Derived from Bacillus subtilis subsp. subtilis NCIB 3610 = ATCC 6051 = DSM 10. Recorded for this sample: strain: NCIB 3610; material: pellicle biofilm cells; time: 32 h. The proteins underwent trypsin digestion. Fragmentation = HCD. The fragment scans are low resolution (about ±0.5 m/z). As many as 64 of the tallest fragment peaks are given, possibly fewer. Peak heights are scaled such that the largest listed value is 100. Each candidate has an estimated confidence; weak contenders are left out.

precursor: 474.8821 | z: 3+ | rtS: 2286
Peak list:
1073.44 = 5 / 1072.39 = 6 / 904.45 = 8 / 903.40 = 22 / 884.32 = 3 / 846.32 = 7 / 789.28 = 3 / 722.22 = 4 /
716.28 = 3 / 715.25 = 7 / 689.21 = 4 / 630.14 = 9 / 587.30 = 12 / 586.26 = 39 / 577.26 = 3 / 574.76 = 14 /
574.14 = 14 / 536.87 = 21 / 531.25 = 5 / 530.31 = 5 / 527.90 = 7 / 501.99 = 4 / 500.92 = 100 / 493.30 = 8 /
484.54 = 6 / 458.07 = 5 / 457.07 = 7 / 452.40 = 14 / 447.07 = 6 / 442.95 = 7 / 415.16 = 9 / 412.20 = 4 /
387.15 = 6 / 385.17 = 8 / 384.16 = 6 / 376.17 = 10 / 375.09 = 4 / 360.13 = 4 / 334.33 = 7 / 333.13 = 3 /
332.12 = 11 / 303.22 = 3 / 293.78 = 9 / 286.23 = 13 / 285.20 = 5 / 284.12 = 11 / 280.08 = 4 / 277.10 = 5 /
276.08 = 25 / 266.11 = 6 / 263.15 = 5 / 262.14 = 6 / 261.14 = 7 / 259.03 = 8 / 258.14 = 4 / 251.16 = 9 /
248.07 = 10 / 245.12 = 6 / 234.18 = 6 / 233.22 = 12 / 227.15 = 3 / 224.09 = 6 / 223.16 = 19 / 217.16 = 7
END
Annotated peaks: y2 +KR = 303.22, y4 +PW = 586.26, y4(2+) = 293.78, y5 +E = 715.25, y6 +M = 846.32, y7 +G = 903.40, y7(2+) = 452.40, y8(2+) +P = 500.92, y9(2+) +F = 574.76, b2 +DC[+57.0215] = 276.08, b5 +FPG = 577.26, y2-NH3 = 286.23, a2 = 248.07, y6-NH3(2+) or y6-H2O(2+) = 415.16, y4 13C = 587.30, y5 13C = 716.28, y7 13C = 904.45
Candidates:
* DC[+57.0215]FPGMEPWKR	secure
Precursor mass error: +1.7 ppm
Intensity explained: 48%
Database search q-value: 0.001
Protein's organism: Bacillus subtilis
Measured neutral mass: 1421.624 Da
Order not fixed by the main ion series: D1-C2, P8-W9, K10-R11